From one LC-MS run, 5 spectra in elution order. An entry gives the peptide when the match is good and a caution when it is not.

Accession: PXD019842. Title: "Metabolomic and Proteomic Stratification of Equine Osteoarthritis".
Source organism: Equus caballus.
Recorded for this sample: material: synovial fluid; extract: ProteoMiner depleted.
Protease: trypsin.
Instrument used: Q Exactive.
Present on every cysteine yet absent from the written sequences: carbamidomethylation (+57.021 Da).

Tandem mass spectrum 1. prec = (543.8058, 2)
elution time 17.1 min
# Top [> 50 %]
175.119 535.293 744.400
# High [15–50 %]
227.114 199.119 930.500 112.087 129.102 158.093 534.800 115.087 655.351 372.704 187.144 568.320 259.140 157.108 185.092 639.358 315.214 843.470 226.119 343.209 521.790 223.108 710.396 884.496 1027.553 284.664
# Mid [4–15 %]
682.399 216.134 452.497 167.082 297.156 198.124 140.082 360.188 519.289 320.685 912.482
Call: RSVPQAATTR
Match confidence: 99%
Fragment annotation:
- 175.119: y1
- 519.289: y5
- 744.400: y7
- 372.704: y7(2+)
- 843.470: y8
- 930.500: y9
- 343.209: b3
- 568.320: b5
- 284.664: b5(2+)
- 639.358: b6
- 710.396: b7
- 912.482: b9
- 157.108: y1-18
- 158.093: y1-17
- 259.140: y2-17
- 360.188: y3-17
- 227.114: b2-17
- 315.214: a3
- 682.399: a7
- 884.496: a9
- 534.800: precursor-18(2+)
- 535.293: precursor-17(2+)
- 198.124: int(PQ-28)
- 226.119: int(PQ)
- 297.156: int(PQA)
- 112.087: Imm-R-17

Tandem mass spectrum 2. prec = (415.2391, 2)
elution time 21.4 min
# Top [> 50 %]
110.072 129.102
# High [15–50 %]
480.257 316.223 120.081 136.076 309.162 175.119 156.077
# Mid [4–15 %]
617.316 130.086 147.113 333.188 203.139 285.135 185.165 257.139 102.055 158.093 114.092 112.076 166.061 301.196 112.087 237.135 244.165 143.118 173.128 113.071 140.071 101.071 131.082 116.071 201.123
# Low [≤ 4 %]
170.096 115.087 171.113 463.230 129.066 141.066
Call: IVHFGTR
Match confidence: 98%
Fragment annotation:
- 175.119: y1
- 333.188: y3
- 480.257: y4
- 617.316: y5
- 309.162: y5(2+)
- 158.093: y1-17
- 463.230: y4-17
- 185.165: a2
- 237.135: int(VH)
- 257.139: int(HF-28)
- 285.135: int(HF)
- 110.072: Imm-H
- 112.087: Imm-R-17
- 120.081: Imm-F

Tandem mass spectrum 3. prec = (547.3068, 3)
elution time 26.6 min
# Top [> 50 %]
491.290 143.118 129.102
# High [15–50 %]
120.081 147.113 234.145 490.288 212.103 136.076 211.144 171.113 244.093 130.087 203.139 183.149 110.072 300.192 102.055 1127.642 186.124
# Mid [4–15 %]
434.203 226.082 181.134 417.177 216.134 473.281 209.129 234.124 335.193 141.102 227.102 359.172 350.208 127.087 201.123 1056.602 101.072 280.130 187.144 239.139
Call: GIENVADEVRPLISK
Match confidence: 90%
Fragment annotation:
- 147.113: y1
- 234.145: y2
- 1056.602: y9
- 1127.642: y10
- 171.113: b2
- 129.102: y1-18
- 130.087: y1-17
- 216.134: y2-18
- 143.118: a2
- 102.055: Imm-E

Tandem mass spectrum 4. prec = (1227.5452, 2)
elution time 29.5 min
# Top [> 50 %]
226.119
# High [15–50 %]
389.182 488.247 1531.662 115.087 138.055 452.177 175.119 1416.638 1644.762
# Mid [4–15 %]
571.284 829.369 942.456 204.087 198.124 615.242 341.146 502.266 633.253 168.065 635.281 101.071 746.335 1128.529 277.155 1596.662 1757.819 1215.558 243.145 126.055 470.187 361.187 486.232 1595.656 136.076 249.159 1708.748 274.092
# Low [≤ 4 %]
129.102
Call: EDPQYLLDSNSWIEEM[+15.9949]PSER
Match confidence: 90%
Fragment annotation:
- 175.119: y1
- 488.247: y4
- 635.281: y5
- 1595.656: y13
- 1708.748: y14
- 470.187: b4
- 633.253: b5
- 746.335: b6
- 571.284: y5-64
- 829.369: y7-64
- 942.456: y8-64
- 1128.529: y9-64
- 1215.558: y10-64
- 1416.638: y12-64
- 1531.662: y13-64
- 452.177: b4-18
- 615.242: b5-18
- 341.146: int(DPQ)
- 389.182: int(PQY)
- 502.266: int(PQYL)
- 101.071: Imm-Q
- 136.076: Imm-Y
- 1596.662: y13 13C

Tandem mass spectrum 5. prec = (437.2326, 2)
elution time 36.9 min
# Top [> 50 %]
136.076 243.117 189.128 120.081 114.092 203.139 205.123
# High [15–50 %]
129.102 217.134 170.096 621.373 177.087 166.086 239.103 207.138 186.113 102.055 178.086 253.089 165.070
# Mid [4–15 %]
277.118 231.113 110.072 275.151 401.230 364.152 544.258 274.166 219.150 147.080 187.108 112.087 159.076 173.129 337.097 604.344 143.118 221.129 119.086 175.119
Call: unknown